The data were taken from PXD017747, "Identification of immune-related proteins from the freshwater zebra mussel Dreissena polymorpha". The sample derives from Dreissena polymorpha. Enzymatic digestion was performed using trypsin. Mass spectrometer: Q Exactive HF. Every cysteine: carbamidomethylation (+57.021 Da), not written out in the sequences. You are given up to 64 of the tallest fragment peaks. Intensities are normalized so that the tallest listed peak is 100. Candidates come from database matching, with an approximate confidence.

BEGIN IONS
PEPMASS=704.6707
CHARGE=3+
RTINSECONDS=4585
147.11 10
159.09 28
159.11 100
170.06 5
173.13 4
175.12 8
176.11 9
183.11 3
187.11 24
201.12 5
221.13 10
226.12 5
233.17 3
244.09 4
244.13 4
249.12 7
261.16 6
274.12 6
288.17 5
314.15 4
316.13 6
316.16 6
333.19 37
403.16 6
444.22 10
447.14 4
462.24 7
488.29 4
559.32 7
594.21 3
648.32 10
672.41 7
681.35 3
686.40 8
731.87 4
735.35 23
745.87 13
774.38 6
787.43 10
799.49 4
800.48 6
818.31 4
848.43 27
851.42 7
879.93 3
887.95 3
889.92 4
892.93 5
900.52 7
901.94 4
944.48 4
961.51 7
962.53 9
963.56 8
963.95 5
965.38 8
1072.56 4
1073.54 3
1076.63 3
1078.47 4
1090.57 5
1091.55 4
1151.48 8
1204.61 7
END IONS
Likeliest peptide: SVFTDDDKNEILSWEWK [99%]
Modified residues: none
Chemical formula: C96H138N22O32
Theoretical neutral mass: 2110.9848 Da
Error: +2.6 ppm
Matched intensity: 65%
Cleavages seen: 10 of 16
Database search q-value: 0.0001
Organism: Dreissena polymorpha
Order not shown by the fragments: S1-V2, T4-K8, N9-E10
Fragment annotation: {"y1": 147.11, "imm W": 159.09, "a2": 159.11, "int LS-CO": 173.13, "int LS-H2O": 183.11, "b2": 187.11, "int LS": 201.12, "int FT-CO": 221.13, "int NE": 244.09, "int DK": 244.13, "int FT": 249.12, "int SW": 274.12, "int WE": 316.13, "b3-H2O": 316.16, "y2": 333.19, "int SWE": 403.16, "y3-H2O": 444.22, "int TDDD": 447.14, "y3": 462.24, "y4": 648.32, "y5": 735.35, "y6": 848.43, "y14^2+": 889.92, "y7-NH3": 944.48, "y7": 961.51, "y8-H2O": 1072.56, "b10": 1151.48, "y9": 1204.61}